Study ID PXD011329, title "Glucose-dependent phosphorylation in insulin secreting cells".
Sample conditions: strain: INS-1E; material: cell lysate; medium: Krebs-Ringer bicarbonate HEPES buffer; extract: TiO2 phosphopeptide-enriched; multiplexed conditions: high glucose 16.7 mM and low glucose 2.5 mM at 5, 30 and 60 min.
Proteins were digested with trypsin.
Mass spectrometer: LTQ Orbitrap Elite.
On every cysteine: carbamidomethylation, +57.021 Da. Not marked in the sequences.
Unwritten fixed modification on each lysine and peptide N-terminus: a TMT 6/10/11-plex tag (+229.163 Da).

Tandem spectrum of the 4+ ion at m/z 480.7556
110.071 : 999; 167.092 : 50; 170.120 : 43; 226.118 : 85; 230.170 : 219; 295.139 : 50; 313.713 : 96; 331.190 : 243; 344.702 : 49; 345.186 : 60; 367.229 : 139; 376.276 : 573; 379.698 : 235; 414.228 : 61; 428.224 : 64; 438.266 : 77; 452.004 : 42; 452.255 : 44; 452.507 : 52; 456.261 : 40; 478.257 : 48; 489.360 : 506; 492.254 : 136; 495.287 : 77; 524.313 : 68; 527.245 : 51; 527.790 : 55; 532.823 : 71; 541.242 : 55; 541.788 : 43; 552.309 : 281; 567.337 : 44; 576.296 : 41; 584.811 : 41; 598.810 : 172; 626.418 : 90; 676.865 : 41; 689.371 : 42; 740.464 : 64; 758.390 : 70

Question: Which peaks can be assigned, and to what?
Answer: 376.276 [y1]; 489.360 [y2]; 626.418 [y3]; 313.713 [y3 2+]; 740.464 [y4]; 532.823 [y7 2+]; 367.229 [b1]; 438.266 [b2]; 495.287 [b3]; 552.309 [b4]; 689.371 [b5]; 345.186 [b5 2+]; 541.242 [b8 2+]; 524.313 [y7-NH3 2+]; 567.337 [y8-H3PO4 2+]; 758.390 [b6-H3PO4]; 379.698 [b6-H3PO4 2+]; 428.224 [b7-H3PO4 2+]; 492.254 [b8-H3PO4 2+]; 541.788 [b9-H3PO4 2+]; 598.810 [b10-H3PO4 2+]; 456.261 [p-H3PO4 4+]; 226.118 [internal-PQ]; 110.071 [immonium H]; 230.170 [cleaved tag]

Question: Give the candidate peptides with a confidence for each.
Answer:
1. HAGGHS[Phospho]PQVNHLK [99%]

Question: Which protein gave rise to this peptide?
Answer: Zinc finger protein 592 (Predicted) (Zfp592, A6JCE7), residues 1082 to 1094.

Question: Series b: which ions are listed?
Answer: b1, b2, b3, b4, b5 and b8.

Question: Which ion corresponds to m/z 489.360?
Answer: At m/z 489.360 the ion is y2, which denotes the last 2 residues (LK), charge 1+.

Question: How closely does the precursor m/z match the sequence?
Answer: Compared with the calculated m/z (480.7556), the error amounts to 0.0 ppm.